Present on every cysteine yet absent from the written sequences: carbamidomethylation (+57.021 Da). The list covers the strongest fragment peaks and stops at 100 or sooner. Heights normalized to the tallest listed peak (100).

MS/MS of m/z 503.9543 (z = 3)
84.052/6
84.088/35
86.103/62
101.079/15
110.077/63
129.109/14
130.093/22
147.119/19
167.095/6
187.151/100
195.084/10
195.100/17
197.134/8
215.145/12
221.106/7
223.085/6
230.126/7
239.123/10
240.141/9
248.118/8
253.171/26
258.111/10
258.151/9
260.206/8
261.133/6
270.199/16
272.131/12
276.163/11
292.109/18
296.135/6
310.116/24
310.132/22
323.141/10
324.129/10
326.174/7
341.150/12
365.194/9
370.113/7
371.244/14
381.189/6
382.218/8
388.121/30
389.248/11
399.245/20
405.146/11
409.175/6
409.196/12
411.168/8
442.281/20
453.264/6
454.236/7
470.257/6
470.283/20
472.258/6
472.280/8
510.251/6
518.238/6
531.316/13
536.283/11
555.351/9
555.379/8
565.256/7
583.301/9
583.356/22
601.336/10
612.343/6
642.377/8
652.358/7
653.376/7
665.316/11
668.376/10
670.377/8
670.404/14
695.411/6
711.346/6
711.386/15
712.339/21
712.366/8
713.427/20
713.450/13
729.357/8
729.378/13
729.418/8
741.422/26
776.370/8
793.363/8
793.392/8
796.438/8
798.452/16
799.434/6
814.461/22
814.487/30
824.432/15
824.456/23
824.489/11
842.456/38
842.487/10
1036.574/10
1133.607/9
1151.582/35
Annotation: y5 531.316 | y6 668.376 | b5 583.356 | b6 670.377 | b7 741.422 | b8 842.487 | b10 1036.574 | b11 1151.582 | y6-NH3^2 326.174 | b8-H2O 824.456 | a3 371.244
Call: LREALSATHGDVIK
Certainty: 0.90
Mods: none; Molecular formula: C65H112N20O21; Precursor mass error: +6.6 ppm; Share of listed intensity explained: 12%; Precursor neutral mass: 1508.841 Da; Order not fixed by the main ion series: L1-L5, V12-K14

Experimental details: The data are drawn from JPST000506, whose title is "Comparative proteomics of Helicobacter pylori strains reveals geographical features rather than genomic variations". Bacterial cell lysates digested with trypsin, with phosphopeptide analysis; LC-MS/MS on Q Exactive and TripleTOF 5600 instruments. Digestion: trypsin.